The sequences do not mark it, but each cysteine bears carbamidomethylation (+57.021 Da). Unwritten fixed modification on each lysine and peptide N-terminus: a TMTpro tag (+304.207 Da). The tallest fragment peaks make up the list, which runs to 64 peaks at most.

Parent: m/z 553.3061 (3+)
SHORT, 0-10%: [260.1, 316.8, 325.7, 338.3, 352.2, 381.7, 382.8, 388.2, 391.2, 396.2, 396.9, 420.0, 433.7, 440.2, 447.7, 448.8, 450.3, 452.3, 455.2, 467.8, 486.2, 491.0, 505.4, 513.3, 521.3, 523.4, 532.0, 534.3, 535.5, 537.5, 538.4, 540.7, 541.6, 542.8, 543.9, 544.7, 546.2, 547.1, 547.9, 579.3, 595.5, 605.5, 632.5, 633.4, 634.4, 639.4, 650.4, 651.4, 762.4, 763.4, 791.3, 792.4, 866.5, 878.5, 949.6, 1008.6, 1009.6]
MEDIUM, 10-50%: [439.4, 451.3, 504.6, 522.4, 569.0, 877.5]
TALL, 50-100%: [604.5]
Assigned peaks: 451.3 is y1 +K, 522.4 is y2 +A, 650.4 is y3 +Q, 325.7 is y3^2+, 448.8 is y5^2+ +DM, 513.3 is y6^2+ +E, 633.4 is b3 +QTV, 762.4 is b4 +E, 877.5 is b5 +D, 439.4 is b5^2+, 1008.6 is b6 +M, 569.0 is b7^2+ +Q, 604.5 is b8^2+ +A, 504.6 is b6^2+ or y6-H2O^2+, 452.3 is y1 13C, 523.4 is y2 13C, 634.4 is b3 13C, 651.4 is y3 13C, 763.4 is b4 13C, 1009.6 is b6 13C
Candidate peptides: {"QTVEDMQAK": "99%"}
Calculated mass: 1656.9002 Da
Precursor mass error: -2.2 ppm
Explained intensity: 69%
Bond coverage: 6 of 8
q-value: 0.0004
Organism: Homo sapiens
Measured neutral mass: 1656.896 Da
Residues the ladder does not order: Q1-V3

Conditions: This one is from Homo sapiens. Recorded for this sample: strain: HEK293A; material: cells; extract: streptavidin pulldown of biotinylated proteins; multiplexed conditions: Galphaq(Q209L)-TurboID, Galphaq(wild type)-TurboID, TurboID-CaaX control. Enzyme used for proteolysis: trypsin. Fragmentation was carried out by CID, with Orbitrap Fusion as the instrument. Fragments were measured at unit resolution, so match them within 0.5 m/z.